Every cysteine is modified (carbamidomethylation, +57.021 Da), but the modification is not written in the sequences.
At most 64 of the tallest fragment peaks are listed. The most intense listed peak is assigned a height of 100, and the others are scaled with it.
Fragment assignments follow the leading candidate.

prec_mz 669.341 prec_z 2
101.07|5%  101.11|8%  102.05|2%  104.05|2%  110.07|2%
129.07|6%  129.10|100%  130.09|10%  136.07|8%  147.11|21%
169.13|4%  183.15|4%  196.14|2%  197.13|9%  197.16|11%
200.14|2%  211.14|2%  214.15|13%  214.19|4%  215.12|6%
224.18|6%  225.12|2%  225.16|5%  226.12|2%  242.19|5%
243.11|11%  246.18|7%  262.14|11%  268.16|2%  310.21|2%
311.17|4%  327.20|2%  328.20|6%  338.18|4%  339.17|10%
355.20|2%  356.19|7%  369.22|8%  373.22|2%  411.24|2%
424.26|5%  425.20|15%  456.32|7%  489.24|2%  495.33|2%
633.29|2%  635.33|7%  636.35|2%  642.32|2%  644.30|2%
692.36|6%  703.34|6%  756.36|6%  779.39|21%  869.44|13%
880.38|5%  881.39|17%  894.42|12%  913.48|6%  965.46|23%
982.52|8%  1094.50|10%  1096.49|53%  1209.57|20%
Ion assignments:
* 101.11 = a1
* 104.05 = Imm-M
* 129.10 = y1-H2O
* 130.09 = y1-NH3
* 136.07 = Imm-Y
* 147.11 = y1
* 183.15 = internal PI-CO
* 211.14 = internal PI
* 214.19 = a2
* 224.18 = b2-H2O
* 225.16 = b2-NH3
* 242.19 = b2
* 262.14 = y2
* 268.16 = internal GPI
* 373.22 = b3
* 425.20 = y3
* 489.24 = internal PIYD
* 635.33 = y5
* 692.36 = y6
* 703.34 = b7
* 779.39 = y7
* 894.42 = y8
* 913.48 = b9
* 965.46 = y9
* 1096.49 = y10
* 1209.57 = y11
Possible peptides:
  KIMADSGPIYDK (prob. 99%)
Molecular formula: C59H96N14O19S
Cleavages seen: 10 of 11
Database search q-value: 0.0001
Protein: Thrombospondin-1 (THBS1, P07996)
Observed mass: 1336.667 Da
Residues the ladder does not order: P8-I9

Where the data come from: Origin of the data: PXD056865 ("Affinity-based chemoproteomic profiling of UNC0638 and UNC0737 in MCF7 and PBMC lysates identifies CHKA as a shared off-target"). In terms of species, the sample is from Homo sapiens. Affinity-based chemoproteomics was used to find protein targets of the G9a/GLP inhibitor UNC0638 and its inactive control UNC0737. A biotinylated UNC0638 analogue on streptavidin beads enriched binders from MCF7 or PBMC lysates pre-incubated with DMSO, UNC0638 or UNC0737 as competitors. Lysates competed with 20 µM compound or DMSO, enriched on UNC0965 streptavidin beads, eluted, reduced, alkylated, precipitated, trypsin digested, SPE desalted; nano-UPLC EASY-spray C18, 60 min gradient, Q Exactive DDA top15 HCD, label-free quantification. Digestion protease: trypsin. Instrument: Q Exactive. Multiply charged fragments may be listed at their singly charged m/z, since the data were charge-deconvoluted.